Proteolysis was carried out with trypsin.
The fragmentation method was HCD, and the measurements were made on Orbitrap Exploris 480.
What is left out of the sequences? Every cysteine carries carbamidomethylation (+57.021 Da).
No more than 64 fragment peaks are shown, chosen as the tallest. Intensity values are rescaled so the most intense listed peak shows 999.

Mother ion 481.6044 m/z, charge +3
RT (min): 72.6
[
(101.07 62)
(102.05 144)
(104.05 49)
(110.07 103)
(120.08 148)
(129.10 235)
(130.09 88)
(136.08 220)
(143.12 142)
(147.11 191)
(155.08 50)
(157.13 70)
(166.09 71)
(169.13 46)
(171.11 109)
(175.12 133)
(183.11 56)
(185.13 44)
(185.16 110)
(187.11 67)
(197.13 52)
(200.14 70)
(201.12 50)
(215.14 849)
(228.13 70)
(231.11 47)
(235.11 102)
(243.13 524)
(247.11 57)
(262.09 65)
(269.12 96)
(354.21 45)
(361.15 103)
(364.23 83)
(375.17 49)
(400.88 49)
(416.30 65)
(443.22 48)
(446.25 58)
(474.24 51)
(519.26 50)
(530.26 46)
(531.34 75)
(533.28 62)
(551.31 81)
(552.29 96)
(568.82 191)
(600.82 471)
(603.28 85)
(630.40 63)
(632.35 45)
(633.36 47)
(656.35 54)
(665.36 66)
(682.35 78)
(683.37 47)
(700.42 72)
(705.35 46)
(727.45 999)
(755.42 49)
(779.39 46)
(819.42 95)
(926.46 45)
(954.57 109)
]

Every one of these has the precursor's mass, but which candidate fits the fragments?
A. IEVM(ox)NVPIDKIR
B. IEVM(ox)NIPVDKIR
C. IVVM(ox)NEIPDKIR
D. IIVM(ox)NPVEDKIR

B - IEVM(ox)NIPVDKIR. Matched b and y ion counts: 7 for A, 10 for B, 3 for C and 3 for D.

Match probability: 99%
Peak annotations: 727.45 [y6] | 215.14 [a2] | 243.13 [b2] | 102.05 [Imm-E] | 175.12 [y1] | 954.57 [y8] | 361.15 [int. VM(ox)N] | 603.28 [b5] | 364.23 [y6^2+] | 551.31 [y9^2+] | 200.14 [y3-NH3^2+] | 228.13 [int. NI] | 665.36 [y11^2+] | 416.30 [y3] | 262.09 [int. M(ox)N] | 630.40 [y5] | 247.11 [int. VM(ox)] | 656.35 [y11-H2O^2+] | 197.13 [int. PV] | 474.24 [int. VM(ox)NI] | 104.05 [Imm-M] | 633.36 [y11-CH4SO^2+] | 169.13 [int. PV-CO]